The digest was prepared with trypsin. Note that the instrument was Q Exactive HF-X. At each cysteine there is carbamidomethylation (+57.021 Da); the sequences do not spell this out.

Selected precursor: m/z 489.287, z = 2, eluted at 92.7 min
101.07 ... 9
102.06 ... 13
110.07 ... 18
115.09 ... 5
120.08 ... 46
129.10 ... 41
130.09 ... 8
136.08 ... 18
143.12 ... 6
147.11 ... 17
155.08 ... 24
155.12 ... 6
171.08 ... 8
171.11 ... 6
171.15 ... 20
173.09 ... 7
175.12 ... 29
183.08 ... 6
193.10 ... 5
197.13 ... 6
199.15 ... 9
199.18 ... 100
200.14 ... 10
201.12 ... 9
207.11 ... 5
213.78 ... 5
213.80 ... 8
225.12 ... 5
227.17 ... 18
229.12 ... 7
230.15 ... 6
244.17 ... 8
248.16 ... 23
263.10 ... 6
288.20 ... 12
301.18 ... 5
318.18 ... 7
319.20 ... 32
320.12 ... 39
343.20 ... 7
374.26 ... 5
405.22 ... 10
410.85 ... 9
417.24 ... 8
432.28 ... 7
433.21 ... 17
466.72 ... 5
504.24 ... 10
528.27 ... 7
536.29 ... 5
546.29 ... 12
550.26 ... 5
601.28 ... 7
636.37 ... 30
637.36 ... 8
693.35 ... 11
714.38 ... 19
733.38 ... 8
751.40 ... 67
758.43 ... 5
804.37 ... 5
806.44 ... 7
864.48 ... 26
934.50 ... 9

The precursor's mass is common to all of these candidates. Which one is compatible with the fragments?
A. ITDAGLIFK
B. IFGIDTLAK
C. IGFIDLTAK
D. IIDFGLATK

D; IIDFGLATK. Compare the matched b and y ions: 2 for A, 5 for B, 7 for C and 9 for D.

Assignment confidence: very strong
Marked peaks:
- y1, 147.11
- y2, 248.16
- y3, 319.20
- y4, 432.28
- y6, 636.37
- y7, 751.40
- y8, 864.48
- b2, 227.17
- b5, 546.29
- y1-H2O, 129.10
- y1-NH3, 130.09
- y2-H2O, 230.15
- y3-H2O, 301.18
- y7-H2O, 733.38
- a2, 199.18
- internal-GL-CO, 143.12
- internal-AT-H2O, 155.08
- internal-GL, 171.11
- internal-AT, 173.09
- internal-ID-CO, 201.12
- internal-ID, 229.12
- internal-DF, 263.10
- internal-FGL, 318.18
- internal-DFG, 320.12
- internal-GLAT, 343.20
- internal-IDFG, 433.21
- imm(F), 120.08